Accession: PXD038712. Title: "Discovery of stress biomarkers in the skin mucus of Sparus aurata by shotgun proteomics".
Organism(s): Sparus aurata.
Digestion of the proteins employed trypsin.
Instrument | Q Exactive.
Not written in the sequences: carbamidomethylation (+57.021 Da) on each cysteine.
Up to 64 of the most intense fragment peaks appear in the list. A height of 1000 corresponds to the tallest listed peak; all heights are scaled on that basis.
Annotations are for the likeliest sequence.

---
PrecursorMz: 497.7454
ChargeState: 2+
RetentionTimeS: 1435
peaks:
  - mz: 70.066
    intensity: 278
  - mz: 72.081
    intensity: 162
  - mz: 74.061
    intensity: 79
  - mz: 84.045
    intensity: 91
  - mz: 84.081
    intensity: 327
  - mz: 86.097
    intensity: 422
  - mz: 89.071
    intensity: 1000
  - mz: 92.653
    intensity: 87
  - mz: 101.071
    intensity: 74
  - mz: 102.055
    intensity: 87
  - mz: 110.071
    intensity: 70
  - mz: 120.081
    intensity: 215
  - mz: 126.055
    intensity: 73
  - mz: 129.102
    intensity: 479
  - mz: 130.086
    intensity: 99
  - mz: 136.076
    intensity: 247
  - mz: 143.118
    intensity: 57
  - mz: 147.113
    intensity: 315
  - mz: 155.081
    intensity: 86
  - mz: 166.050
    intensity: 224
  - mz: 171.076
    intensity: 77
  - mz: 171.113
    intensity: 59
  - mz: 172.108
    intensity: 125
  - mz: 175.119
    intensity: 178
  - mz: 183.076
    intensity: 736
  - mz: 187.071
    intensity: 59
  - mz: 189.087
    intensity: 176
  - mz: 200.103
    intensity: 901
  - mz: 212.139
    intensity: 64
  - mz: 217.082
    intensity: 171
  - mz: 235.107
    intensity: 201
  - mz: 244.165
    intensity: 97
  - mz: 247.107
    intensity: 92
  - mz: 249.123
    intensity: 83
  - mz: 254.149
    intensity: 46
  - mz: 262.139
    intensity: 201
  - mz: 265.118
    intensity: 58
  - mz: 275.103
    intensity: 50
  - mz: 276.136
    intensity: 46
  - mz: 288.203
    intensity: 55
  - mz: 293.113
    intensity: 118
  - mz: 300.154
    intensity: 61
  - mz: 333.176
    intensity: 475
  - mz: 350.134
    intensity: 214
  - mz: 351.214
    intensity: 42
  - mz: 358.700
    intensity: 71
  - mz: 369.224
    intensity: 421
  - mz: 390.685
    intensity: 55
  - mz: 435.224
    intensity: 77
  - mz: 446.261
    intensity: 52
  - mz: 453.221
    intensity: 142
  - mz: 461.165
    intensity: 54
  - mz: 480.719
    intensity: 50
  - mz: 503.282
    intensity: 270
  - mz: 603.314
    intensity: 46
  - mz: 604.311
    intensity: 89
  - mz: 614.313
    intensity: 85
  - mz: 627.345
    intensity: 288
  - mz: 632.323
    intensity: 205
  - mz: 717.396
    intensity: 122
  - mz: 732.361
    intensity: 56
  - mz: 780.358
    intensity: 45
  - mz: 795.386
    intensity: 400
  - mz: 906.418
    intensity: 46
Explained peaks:
- 147.11: y1 +K
- 262.14: y2 +D
- 333.18: y3 +A
- 446.26: y4 +I
- 503.28: y5 +G
- 632.32: y6 +E
- 795.39: y7 +Y
- 200.10: b2 +AQ
- 129.10: y1-H2O
- 130.09: y1-NH3
- 614.31: y6-H2O
- 906.42: y8-NH3
- 453.22: y8-H2O++
- 183.08: b2-NH3
- 172.11: a2
- 143.12: internal GI-CO
- 171.11: internal GI
- 187.07: internal EG
- 265.12: internal YE-CO
- 275.10: internal YE-H2O
- 293.11: internal YE
- 300.15: internal EGI
- 350.13: internal YEG
- 84.05: imm(E-H2O)
- 84.08: imm(K-NH3)
- 86.10: imm(L/I)
- 101.07: imm(Q)
- 102.06: imm(E)
- 136.08: imm(Y)
Putative IDs: {"AQYEGIADK": "99%"}
Molecular formula: C43H67N11O16
Mass error: -0.5 ppm
Intensity explained: 56%
Backbone bonds with an ion: 7 of 8
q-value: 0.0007
Observed mass: 993.476 Da